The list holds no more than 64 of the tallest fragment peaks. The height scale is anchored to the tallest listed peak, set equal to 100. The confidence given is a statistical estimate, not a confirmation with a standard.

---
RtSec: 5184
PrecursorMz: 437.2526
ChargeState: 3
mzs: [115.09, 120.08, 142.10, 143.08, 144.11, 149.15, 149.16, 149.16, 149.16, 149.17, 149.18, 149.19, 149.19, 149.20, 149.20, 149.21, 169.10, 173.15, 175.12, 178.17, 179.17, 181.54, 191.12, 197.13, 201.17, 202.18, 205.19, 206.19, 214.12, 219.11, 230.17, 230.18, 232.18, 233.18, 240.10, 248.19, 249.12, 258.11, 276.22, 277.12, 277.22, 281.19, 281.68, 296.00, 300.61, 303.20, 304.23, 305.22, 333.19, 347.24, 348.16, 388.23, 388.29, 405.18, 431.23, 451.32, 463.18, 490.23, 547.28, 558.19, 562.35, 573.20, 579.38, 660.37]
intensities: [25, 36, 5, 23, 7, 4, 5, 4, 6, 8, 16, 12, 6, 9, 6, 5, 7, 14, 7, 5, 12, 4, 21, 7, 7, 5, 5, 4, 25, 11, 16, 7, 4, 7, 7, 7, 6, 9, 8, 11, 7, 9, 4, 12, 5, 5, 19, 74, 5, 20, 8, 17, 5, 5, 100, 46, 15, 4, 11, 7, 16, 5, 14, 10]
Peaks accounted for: tag ion = 305.22, y1 = 451.32, Imm-F = 120.08, a2 = 115.09, b3 = 214.12, b2 = 143.08, y2-17 = 562.35, y2 = 579.38, internal-AFE = 348.16, internal-FEQ = 405.18, b5 = 490.23, y2-17(2+) = 281.68
Hits:
1) AAAFEQLQK[TMTpro] (almost certain, 99%)
Mods: a TMTpro tag on K9 | Elemental formula: C53[13C]7H97N13[15N]2O17 | Bond coverage: 5 of 8 | Precursor neutral mass: 1308.736 Da

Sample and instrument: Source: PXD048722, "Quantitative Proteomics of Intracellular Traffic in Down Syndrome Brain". The material is from Mus musculus. Conditions of this sample: strain: Ts65Dn x B6C3F1 offspring; material: cerebral cortex synaptic fraction; extract: Triton-insoluble synaptic fraction. Protein cleavage by trypsin. The instrument was Orbitrap Fusion.